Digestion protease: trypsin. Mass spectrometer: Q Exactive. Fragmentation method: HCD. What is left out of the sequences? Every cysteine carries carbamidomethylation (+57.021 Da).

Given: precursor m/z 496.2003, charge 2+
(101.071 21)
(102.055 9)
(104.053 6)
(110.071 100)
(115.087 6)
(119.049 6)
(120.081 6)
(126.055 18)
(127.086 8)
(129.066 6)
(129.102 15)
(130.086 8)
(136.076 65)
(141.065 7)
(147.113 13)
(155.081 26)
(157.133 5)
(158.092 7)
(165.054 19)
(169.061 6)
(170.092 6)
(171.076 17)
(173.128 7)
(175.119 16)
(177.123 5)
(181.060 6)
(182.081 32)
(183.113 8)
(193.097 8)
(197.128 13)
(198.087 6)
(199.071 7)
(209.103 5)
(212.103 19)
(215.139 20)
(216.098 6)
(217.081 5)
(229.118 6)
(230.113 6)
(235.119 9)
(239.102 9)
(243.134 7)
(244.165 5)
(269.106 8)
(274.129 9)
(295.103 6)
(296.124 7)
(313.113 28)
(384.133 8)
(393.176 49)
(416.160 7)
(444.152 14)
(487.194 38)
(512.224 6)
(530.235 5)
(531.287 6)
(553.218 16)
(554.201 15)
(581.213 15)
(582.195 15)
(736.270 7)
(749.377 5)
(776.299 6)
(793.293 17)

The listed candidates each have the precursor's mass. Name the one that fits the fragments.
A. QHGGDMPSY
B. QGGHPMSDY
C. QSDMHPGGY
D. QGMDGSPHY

QSDMHPGGY (C).

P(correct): 0.99
Fragment annotation: 101.071 a(1), 104.053 immonium M, 110.071 immonium H, 127.086 int PG-CO, 136.076 immonium Y, 155.081 int PG, 182.081 y(1), 198.087 b(2)-H2O, 199.071 b(2)-NH3, 212.103 int PGG, 216.098 b(2), 235.119 int HP, 239.102 y(2), 269.106 int MH, 296.124 y(3), 313.113 b(3)-H2O, 384.133 int DMH, 393.176 y(4), 444.152 b(4)-H2O, 487.194 p-H2O++, 530.235 y(5), 581.213 b(5)-H2O, 582.195 b(5)-NH3, 736.270 b(7)-NH3, 776.299 y(7), 793.293 b(8)-NH3